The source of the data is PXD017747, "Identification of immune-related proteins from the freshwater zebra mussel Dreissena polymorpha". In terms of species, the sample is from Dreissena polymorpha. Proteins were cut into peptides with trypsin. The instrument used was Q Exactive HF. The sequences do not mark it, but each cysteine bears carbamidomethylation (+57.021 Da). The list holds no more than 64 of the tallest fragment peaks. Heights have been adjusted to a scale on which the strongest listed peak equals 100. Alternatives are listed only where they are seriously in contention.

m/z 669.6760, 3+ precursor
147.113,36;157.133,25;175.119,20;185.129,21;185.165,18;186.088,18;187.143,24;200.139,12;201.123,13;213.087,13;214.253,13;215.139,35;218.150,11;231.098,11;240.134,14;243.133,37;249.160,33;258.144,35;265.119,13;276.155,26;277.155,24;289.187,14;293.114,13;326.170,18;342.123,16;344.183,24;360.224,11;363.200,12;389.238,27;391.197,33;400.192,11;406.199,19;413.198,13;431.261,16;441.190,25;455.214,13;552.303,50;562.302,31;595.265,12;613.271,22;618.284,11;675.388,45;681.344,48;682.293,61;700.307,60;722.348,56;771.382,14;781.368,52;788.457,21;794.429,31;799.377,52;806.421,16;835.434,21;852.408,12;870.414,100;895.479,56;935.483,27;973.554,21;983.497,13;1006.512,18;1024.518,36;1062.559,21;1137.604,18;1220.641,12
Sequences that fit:
1. M(+15.99)GHVTASVALETLEYLEK, firm
Mods: oxidation on M1
Molecular formula: C88H143N21O30S
Calculated mass: 2006.0030 Da
Share of listed intensity explained: 71%
Bond coverage: 14 of 17
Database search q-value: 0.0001
Protein match: Aminopeptidase (DPMN_193970, A0A9D3Y1E4)
Residues: 713-730
Taxon: Dreissena polymorpha
Observed mass: 2006.006 Da
Ion assignments: 870.414 is b9 | 682.293 is b7-H2O | 700.307 is b7 | 895.479 is y7 | 799.377 is b8 | 781.368 is b8-H2O | 552.303 is y4 | 681.344 is y5 | 243.133 is int LE | 147.113 is y1 | 1024.518 is y8 | 258.144 is y2-H2O | 215.139 is int TL | 249.160 is int YL-CO | 794.429 is y6 | 389.238 is y3 | 276.155 is y2 | 157.133 is int AL-CO | 441.190 is b4 | 277.155 is int YL | 187.143 is int TL-CO | 344.183 is int LET | 613.271 is b6 | 185.129 is int AL | 406.199 is int LEY | 326.170 is int LET-H2O | 1137.604 is y9 | 1006.512 is y8-H2O | 342.123 is b3 | 771.382 is a8 | 213.087 is int ET-H2O | 201.123 is int VT | 265.119 is int EY-CO | 983.497 is b10 | 293.114 is int EY | 413.198 is a4 | 852.408 is b9-H2O | 595.265 is b6-H2O | 231.098 is int ET | 400.192 is b8 2+